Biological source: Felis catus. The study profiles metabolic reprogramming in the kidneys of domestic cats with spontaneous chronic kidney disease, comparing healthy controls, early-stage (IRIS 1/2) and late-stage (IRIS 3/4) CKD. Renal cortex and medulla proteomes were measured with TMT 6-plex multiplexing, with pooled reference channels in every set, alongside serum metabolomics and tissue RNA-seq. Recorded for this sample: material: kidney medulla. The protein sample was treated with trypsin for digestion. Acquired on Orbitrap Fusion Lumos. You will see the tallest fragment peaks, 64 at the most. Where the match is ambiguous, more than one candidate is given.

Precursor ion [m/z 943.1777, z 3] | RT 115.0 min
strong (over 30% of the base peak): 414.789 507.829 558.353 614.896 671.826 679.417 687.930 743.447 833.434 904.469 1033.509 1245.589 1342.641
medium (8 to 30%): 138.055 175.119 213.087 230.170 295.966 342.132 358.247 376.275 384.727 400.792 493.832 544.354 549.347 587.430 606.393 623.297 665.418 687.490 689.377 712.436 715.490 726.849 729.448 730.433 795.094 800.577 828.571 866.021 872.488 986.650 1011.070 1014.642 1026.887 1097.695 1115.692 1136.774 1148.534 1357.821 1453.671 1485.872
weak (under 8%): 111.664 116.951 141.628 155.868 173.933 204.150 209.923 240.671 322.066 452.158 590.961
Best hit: (+229.16)-K(+229.16)QIWTLEQPPDEAGSAAVC(+57.02)LR
Certainty: 99%
Modifications: a TMT 6/10/11-plex tag on the N-terminus, a TMT 6/10/11-plex tag on K1 and carbamidomethylation on C19; Calculated mass: 2826.5104 Da; Precursor mass error: +0.3 ppm; Bond coverage: 15 of 20; Taxon: Felis catus; Precursor neutral mass: 2826.511 Da
Peak identities: y1 175.119; int(PD) 213.087; intact tag 230.170; int(PDE) 342.132; b2++ 358.247; b3++ 414.789; b4++ 507.829; b5-H2O++ 549.347; b5++ 558.353; b1 587.430; b6++ 614.896; y12++ 623.297; y13++ 671.826; b7++ 679.417; a2 687.490; y6 689.377; b2 715.490; y14-H2O++ 726.849; b8++ 743.447; a3 800.577; b3 828.571; y8 833.434; y9 904.469; a4 986.650; b4 1014.642; y10 1033.509; b5-H2O 1097.695; b5 1115.692; y11 1148.534; y12 1245.589; y13 1342.641; b7 1357.821; y14-NH3 1453.671; b8 1485.872